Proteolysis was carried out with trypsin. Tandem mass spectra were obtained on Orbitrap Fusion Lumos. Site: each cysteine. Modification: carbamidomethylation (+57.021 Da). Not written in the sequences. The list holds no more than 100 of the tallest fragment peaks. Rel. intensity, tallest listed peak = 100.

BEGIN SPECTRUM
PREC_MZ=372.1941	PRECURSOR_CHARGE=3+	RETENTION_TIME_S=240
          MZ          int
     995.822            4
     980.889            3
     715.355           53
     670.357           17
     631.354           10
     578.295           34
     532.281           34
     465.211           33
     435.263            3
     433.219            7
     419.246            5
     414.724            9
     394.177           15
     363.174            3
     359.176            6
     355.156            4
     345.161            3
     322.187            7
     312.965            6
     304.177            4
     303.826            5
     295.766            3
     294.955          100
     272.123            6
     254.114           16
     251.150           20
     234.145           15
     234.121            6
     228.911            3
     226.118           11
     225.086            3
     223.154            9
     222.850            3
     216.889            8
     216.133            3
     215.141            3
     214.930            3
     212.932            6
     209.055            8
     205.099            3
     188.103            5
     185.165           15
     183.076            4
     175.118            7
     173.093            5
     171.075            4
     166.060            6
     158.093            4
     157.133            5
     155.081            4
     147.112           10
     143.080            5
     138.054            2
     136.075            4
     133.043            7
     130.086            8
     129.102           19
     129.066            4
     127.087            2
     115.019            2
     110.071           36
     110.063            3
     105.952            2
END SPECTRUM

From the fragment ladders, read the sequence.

Precursor neutral mass is 1113.560 Da (m/z 372.1941, charge state 3+).

y ladder as read from the C-terminus, with water plus a proton (19.018) as the base:
y1 147.112: +128.094 = K
y2 234.145: +87.033 = S
y3 394.177: +160.032 = C(+57.02)
y4 465.211: +71.034 = A
y5 578.295: +113.084 = L/I
y6 715.355: +137.060 = H
Whole peptide (MH+) minus the last y ion: 399.21 = a gap, not read here

These steps get as far as <399.21>HLACSK, leaving the gaps open. Leu and Ile weigh the same, so both are written L.

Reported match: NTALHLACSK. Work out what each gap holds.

NTAL accounts for the 399.21 gap (calc. 399.212).
Peptide mass: 1113.560 Da (calculated).

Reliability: 99%
Fragment matches: y1 = 147.11; y2 = 234.15; y3 = 394.18; y4 = 465.21; y5 = 578.30; y6 = 715.36; y7²⁺ = 414.72; y1-H2O = 129.10; y1-NH3 = 130.09; y2-H2O = 216.13; a2 = 188.10; int(ALH) = 322.19; int(LAC) = 345.16; imm. H = 110.07; imm. C(cam) = 133.04